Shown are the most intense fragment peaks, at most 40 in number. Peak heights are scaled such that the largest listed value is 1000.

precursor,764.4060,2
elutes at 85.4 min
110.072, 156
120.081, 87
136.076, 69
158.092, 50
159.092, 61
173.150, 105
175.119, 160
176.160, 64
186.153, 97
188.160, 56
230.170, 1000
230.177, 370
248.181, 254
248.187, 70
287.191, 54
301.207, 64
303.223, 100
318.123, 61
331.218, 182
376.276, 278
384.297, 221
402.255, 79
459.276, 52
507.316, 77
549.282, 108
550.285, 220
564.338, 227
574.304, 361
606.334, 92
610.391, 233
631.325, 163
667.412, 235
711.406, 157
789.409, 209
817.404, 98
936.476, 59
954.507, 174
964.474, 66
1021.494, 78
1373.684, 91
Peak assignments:
120.081 → Imm-F
159.092 → Imm-W
230.170 → intact tag
303.223 → a_1
331.218 → b_1
376.276 → y_1
402.255 → b_2
459.276 → b_3
507.316 → y_2
564.338 → y_3
574.304 → b_4
631.325 → b_5
711.406 → y_4
789.409 → a_6
817.404 → b_6
936.476 → a_7
954.507 → y_6
964.474 → b_7
1021.494 → b_8
Peptide: [+229.1629]-TAGDGWFGMK[+229.1629], 99%
PTMs: a TMT 6/10/11-plex tag on the N-terminus and a TMT 6/10/11-plex tag on K10
Calculated monoisotopic mass: 1526.7957 Da
Error: +1.1 ppm
Share of listed intensity explained: 55%
Cleavages seen: 9 of 9
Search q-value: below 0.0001
Source protein: Deoxynucleotidyltransferase terminal-interacting protein 2 (DNTTIP2, Q5QJE6)
Residues: 640-649
Neutral mass: 1526.797 Da

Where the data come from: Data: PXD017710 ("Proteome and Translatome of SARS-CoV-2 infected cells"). The material is from Homo sapiens. Conditions of this sample: run type: fraction series; material: cells; fraction: 6. Proteolysis was carried out with trypsin. Spectra were acquired by HCD fragmentation; the instrument was Q Exactive HF.